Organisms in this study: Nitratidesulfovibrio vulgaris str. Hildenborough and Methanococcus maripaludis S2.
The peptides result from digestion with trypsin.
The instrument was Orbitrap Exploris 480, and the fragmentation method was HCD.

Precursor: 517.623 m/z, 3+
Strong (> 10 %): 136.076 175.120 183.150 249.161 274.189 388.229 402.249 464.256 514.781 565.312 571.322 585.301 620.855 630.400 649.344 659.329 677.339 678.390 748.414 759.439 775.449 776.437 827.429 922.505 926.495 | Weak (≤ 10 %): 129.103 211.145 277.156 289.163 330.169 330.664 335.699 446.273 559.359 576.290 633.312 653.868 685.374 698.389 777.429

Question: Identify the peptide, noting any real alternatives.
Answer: SRFGQTVPLYIGGR
ID confidence: 99%
Lower-ranked matches: none found

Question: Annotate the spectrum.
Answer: 175.120: y1; 289.163: y3; 402.249: y4; 565.312: y5; 678.390: y6; 775.449: y7; 388.229: y7++; 576.290: b5; 677.339: b6; 659.329: b6-H2O; 330.169: b6-H2O++; 330.664: b6-NH3++; 649.344: a6; 136.076: imm Y
Probable co-eluting peptide: IYEALSLAR [z=2] - 277.156: b2; 446.273: y4; 559.359: y5; 630.400: y6; 759.439: y7; 922.505: y8